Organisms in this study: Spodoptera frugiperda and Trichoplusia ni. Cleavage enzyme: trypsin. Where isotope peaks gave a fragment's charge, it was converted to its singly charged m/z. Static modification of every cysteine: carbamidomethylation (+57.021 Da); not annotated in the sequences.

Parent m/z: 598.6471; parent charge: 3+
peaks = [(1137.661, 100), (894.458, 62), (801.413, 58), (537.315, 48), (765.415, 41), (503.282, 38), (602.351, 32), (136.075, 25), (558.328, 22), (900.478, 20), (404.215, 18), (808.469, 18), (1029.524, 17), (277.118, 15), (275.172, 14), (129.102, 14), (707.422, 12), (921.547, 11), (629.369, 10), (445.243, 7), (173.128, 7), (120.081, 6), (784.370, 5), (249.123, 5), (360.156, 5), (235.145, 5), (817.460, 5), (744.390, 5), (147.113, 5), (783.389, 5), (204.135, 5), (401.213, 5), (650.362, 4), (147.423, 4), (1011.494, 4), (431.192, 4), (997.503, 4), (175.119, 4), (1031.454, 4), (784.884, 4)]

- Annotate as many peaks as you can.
  y1 147.11, y2 204.14, y3 275.17, y4 404.22, y5 503.28, y6 602.35, y7 765.42, y8 894.46, b5 445.24, b6 558.33, b7 629.37, b8 744.39, b9 801.41, b9(2+) 401.21, b10 900.48, b11 1029.52, y1-18 129.10, imm Y 136.08

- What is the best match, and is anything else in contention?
  * KTGSAIADGVEYVVEAGK (firm)

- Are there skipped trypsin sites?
  Count: 1. Location: after K1.